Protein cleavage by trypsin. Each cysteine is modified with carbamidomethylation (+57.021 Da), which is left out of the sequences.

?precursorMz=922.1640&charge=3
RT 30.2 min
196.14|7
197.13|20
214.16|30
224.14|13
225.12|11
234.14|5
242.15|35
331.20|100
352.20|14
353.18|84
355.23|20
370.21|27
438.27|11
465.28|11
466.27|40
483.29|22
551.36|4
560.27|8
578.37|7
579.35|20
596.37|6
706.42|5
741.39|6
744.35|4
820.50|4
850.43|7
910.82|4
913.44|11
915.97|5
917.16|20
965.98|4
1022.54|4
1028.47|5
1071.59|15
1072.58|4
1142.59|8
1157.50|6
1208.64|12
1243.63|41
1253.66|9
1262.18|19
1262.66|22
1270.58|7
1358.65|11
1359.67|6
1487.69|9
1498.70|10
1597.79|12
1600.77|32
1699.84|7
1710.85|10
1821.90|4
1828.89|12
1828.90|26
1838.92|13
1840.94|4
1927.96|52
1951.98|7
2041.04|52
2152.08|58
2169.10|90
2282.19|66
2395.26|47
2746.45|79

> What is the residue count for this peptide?
It contains 24 residues.

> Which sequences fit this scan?
QLQLIQLVEVLEDGDERLINDPSK
How sure: very strong

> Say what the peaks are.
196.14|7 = ?
197.13|20 = ?
214.16|30 = a2
224.14|13 = b2-H2O
225.12|11 = b2-NH3
234.14|5 = y2
242.15|35 = b2
331.20|100 = y3
352.20|14 = b3-H2O
353.18|84 = b3-NH3
355.23|20 = internal-LQL
370.21|27 = b3
438.27|11 = ?
465.28|11 = b4-H2O
466.27|40 = b4-NH3
483.29|22 = b4
551.36|4 = ?
560.27|8 = y5
578.37|7 = b5-H2O
579.35|20 = b5-NH3
596.37|6 = b5
706.42|5 = b6-H2O
741.39|6 = ?
744.35|4 = y13++
820.50|4 = b7-NH3
850.43|7 = y15++
910.82|4 = ?
913.44|11 = ?
915.97|5 = ?
917.16|20 = ?
965.98|4 = ?
1022.54|4 = ?
1028.47|5 = ?
1071.59|15 = y9
1072.58|4 = ?
1142.59|8 = ?
1157.50|6 = ?
1208.64|12 = b21-H2O++
1243.63|41 = y11
1253.66|9 = y22-NH3++
1262.18|19 = y22++
1262.66|22 = ?
1270.58|7 = ?
1358.65|11 = y12
1359.67|6 = ?
1487.69|9 = y13
1498.70|10 = ?
1597.79|12 = ?
1600.77|32 = y14
1699.84|7 = y15
1710.85|10 = ?
1821.90|4 = ?
1828.89|12 = y16
1828.90|26 = ?
1838.92|13 = ?
1840.94|4 = ?
1927.96|52 = y17
1951.98|7 = ?
2041.04|52 = y18
2152.08|58 = y19-NH3
2169.10|90 = y19
2282.19|66 = y20
2395.26|47 = y21
2746.45|79 = ?

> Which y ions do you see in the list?
y2, y3, y5, y9, y11, y12, y13, y14, y15, y16, y17, y18, y19, y20, y21 and y22.

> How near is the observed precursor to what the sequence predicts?
The error is +1.7 ppm relative to the theoretical m/z of 922.1624.

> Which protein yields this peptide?
Transcription termination/antitermination protein NusA (nusA, A0A6F8E8X3, Helicobacter pylori), residues 52 to 75.